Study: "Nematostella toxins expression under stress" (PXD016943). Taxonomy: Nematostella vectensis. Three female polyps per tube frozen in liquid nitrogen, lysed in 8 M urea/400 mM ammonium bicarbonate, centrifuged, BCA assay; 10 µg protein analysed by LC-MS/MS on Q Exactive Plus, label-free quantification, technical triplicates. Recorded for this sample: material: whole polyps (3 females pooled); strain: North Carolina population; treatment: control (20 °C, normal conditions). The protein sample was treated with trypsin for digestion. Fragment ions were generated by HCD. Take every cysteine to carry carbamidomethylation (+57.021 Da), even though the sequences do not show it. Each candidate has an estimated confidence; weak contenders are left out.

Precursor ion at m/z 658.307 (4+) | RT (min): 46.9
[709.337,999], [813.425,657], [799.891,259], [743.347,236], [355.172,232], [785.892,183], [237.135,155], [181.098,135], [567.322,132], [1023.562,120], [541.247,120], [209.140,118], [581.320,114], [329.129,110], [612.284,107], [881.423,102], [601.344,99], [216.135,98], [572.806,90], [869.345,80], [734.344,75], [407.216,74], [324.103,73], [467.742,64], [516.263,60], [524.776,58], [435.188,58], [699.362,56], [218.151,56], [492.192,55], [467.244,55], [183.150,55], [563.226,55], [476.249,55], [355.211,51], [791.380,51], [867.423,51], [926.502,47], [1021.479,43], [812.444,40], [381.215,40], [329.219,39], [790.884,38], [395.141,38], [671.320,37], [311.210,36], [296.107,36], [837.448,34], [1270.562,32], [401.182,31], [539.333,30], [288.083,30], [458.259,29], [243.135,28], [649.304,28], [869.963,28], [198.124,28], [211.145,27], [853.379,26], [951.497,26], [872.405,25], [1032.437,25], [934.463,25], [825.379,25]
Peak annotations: 198.124 (b2-H2O); 216.135 (b2); 218.151 (y2); 243.135 (internal-LE); 296.107 (internal-YC-CO); 311.210 (b3-H2O); 324.103 (internal-YC); 329.129 (internal-CPA); 329.219 (b3); 355.172 (y6(2+)); 381.215 (y3); 395.141 (internal-ACY); 435.188 (y7(2+)); 458.259 (b4); 492.192 (internal-YCPA); 541.247 (y4); 612.284 (y5); 671.320 (b12(2+)); 709.337 (y6); 734.344 (b14-H2O(2+)); 743.347 (b14(2+)); 790.884 (b15-H2O(2+)); 791.380 (b15-NH3(2+)); 799.891 (b15(2+)); 881.423 (b16(2+)); 1032.437 (y8)
Possible sequences:
- SKLESTTVNDHESGIYCPACYAK - firm, 99%
Modifications: only the fixed ones
Formula: C111H172N30O40S2
Matched intensity: 50%
Bond coverage: 12 of 22
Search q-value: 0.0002
Neutral mass: 2629.199 Da
Order not fixed by the main ion series: S1-K2, S5-E12, S13-G14, A22-K23
Looks chimeric with: HVETLEKNPLPDAQNIR/3 at m/z 658.69, with 237.135 (b2); 601.344 (y5); 813.425 (y7); 837.448 (b7); 951.497 (b8); 1023.562 (y9)